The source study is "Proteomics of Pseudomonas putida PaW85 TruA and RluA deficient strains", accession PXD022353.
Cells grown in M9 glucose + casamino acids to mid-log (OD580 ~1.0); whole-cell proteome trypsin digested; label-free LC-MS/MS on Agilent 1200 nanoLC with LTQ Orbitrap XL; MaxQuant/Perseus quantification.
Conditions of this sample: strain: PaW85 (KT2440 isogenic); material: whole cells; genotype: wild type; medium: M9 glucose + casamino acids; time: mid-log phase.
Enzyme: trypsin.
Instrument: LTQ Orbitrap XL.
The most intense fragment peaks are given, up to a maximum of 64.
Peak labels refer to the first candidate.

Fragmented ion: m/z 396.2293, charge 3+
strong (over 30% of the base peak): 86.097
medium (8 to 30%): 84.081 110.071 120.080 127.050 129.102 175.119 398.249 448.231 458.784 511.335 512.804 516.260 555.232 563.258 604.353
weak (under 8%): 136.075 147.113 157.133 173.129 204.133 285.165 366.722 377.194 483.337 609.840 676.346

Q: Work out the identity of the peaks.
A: L/I immonium 86.10 | y1 175.12 | b2 285.17 | y3 377.19 | b3 398.25 | y4 448.23 | a4 483.34 | b4 511.34 | y5 563.26 | y6 676.35

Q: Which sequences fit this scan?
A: RQLILDAAMR [99%]

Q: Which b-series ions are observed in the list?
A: b2, b3 and b4.